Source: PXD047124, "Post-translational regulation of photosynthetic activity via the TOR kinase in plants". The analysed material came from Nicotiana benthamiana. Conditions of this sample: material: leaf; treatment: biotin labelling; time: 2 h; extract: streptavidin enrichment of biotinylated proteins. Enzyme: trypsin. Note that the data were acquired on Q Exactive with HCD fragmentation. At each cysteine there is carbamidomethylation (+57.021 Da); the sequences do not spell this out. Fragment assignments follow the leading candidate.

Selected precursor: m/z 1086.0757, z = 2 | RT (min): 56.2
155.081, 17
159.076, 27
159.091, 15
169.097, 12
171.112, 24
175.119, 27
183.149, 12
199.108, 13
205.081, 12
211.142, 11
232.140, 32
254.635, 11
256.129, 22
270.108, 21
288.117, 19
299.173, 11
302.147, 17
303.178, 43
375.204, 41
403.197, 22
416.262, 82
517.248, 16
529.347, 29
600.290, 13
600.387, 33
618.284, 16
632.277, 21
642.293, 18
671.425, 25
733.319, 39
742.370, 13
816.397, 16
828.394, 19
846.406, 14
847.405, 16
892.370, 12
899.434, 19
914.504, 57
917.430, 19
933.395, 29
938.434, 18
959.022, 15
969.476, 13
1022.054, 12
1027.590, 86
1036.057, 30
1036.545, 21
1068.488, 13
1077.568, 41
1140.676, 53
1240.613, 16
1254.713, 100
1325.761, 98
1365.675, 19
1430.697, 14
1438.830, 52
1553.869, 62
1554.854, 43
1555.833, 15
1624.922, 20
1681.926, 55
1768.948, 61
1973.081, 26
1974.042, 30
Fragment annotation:
| m/z | ion |
|---|---|
| 1254.71 | y12 |
| 1325.76 | y13 |
| 1027.59 | y10 |
| 416.26 | y4 |
| 1553.87 | y15 |
| 1768.95 | y18 |
| 914.50 | y9 |
| 1681.93 | y17 |
| 1140.68 | y11 |
| 1438.83 | y14 |
| 303.18 | y3 |
| 375.20 | a4 |
| 1077.57 | precursor-NH3++ |
| 733.32 | b8 |
| 600.39 | y6 |
| 232.14 | y2 |
| 529.35 | y5 |
| 175.12 | y1 |
| 1973.08 | y20 |
| 671.43 | y7 |
| 171.11 | a2 |
| 403.20 | b4 |
| 256.13 | b3 |
| 1624.92 | y16 |
| 917.43 | b10 |
| 828.39 | b9-H2O |
| 899.43 | b10-H2O |
| 155.08 | int PG |
| 618.28 | b7 |
| 1240.61 | b13-NH3 |
| 846.41 | b9 |
| 600.29 | b7-H2O |
| 199.11 | b2 |
| 299.17 | int LAN |
Proposed peptides:
1. TPGFSGADLANLLNEAAILAGR, very high, 99%
PTMs: none; Calculated mass: 2170.1382 Da; Mass error: -0.6 ppm; Bond coverage: 19 of 21; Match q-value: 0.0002